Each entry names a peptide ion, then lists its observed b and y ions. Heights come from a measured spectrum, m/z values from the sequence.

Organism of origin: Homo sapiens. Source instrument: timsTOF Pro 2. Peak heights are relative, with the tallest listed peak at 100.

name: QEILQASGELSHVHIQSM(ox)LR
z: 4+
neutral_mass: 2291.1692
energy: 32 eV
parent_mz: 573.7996
(258.108 30) <b2>
(371.193 37) <b3>
(435.238 34) <y3>
(450.740 52) <y7++>
(484.277 55) <b4>
(500.274 51) <y8++>
(522.270 60) <y4>
(612.319 30) <y10++>
(612.335 41) <b5>
(650.329 100) <y5>
(683.372 39) <b6>
(733.383 46) <y12++>
(761.893 33) <y13++>
(763.413 34) <y6>
(805.409 28) <y14++>
(840.928 100) <y15++>
(900.472 26) <y7>
(999.540 30) <y8>

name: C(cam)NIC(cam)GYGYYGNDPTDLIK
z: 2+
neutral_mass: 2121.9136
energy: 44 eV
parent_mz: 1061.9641
(260.197 93) <y2>
(275.081 24) <b2>
(373.281 69) <y3>
(388.165 79) <b3>
(548.196 55) <b4>
(686.408 100) <y6>
(768.280 67) <b6>
(801.435 48) <y7>
(825.302 49) <b7>
(972.500 58) <y9>
(988.365 58) <b8>
(1135.563 48) <y10>
(1151.428 56) <b9>
(1208.450 41) <b10>
(1355.648 39) <y12>

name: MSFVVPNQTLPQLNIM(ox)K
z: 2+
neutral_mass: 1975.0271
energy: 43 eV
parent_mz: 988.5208
(465.217 68) <b4>
(521.275 48) <y4>
(564.285 73) <b5>
(634.359 100) <y5>
(859.471 70) <y7>
(972.555 91) <y8>
(1073.602 57) <y9>
(1412.757 52) <y12>

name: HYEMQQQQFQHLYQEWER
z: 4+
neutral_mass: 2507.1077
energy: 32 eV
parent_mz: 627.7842
(301.130 42) <b2>
(304.162 39) <y2>
(345.139 66) <b5++>
(409.169 68) <b6++>
(430.172 100) <b3>
(473.198 57) <b7++>
(490.241 48) <y3>
(537.227 64) <b8++>
(561.213 76) <b4>
(580.778 60) <y8++>
(619.283 69) <y4>
(689.271 63) <b5>
(718.341 37) <y10++>
(743.320 63) <b11++>
(747.342 72) <y5>
(782.371 46) <y11++>
(817.330 28) <b6>
(846.400 50) <y12++>
(910.405 49) <y6>
(910.429 42) <y13++>
(945.388 43) <b7>
(945.423 33) <b14++>
(1023.489 39) <y7>
(1160.548 37) <y8>

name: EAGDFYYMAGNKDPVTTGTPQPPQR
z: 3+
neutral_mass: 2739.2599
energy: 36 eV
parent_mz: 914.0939
(497.283 100) <y4>
(639.844 58) <y12++>
(683.267 67) <b6>
(722.394 16) <y6>
(780.327 17) <b14++>
(823.442 39) <y7>
(880.385 57) <b16++>
(880.464 37) <y8>
(882.455 57) <y17++>
(959.420 82) <b18++>
(981.511 55) <y9>
(1082.559 40) <y10>

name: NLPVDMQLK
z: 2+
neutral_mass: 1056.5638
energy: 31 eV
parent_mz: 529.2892
(260.197 20) <y2>
(519.296 35) <y4>
(634.323 54) <y5>
(733.391 31) <y6>
(830.444 100) <y7>
(911.466 11) <b8>

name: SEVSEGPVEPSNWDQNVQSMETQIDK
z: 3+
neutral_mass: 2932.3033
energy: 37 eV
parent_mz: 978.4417
(316.150 28) <b3>
(375.224 32) <y3>
(403.182 25) <b4>
(503.282 40) <y4>
(532.225 41) <b5>
(540.255 57) <y9++>
(589.246 31) <b6>
(589.790 58) <y10++>
(604.330 41) <y5>
(646.811 62) <y11++>
(710.840 37) <y12++>
(733.373 18) <y6>
(768.354 20) <y13++>
(785.368 93) <b8>
(861.394 40) <y14++>
(864.413 11) <y7>
(914.410 100) <b9>
(918.415 21) <y15++>
(951.445 36) <y8>
(1010.457 52) <y17++>
(1011.463 84) <b10>
(1074.979 63) <y18++>
(1079.504 42) <y9>
(1098.495 16) <b11>
(1178.572 24) <y10>
(1201.550 41) <y21++>
(1212.538 19) <b12>
(1292.615 21) <y11>
(1513.644 21) <b14>
(1641.703 19) <b15>

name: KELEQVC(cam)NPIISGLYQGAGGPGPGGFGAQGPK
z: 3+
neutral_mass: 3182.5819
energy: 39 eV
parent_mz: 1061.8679
(301.187 46) <y3>
(429.246 44) <y4>
(501.240 51) <b8++>
(535.275 62) <y12++>
(557.304 46) <y6>
(563.786 75) <y13++>
(628.330 41) <b5>
(704.373 42) <y7>
(706.366 52) <b12++>
(720.355 17) <y17++>
(727.398 35) <b6>
(761.394 38) <y8>
(791.419 100) <b14++>
(818.416 29) <y9>
(887.429 69) <b7>
(915.468 39) <y10>
(930.455 75) <y21++>
(965.491 51) <b17++>
(972.490 26) <y11>
(986.997 39) <y22++>
(1001.009 47) <b18++>
(1001.472 32) <b8>
(1029.520 72) <b19++>
(1058.031 66) <b20++>
(1069.542 28) <y12>
(1126.564 32) <y13>
(1149.087 4) <y25++>
(1183.585 24) <y14>
(1183.594 19) <b23++>
(1211.609 34) <b10>
(1254.623 36) <y15>
(1324.693 30) <b11>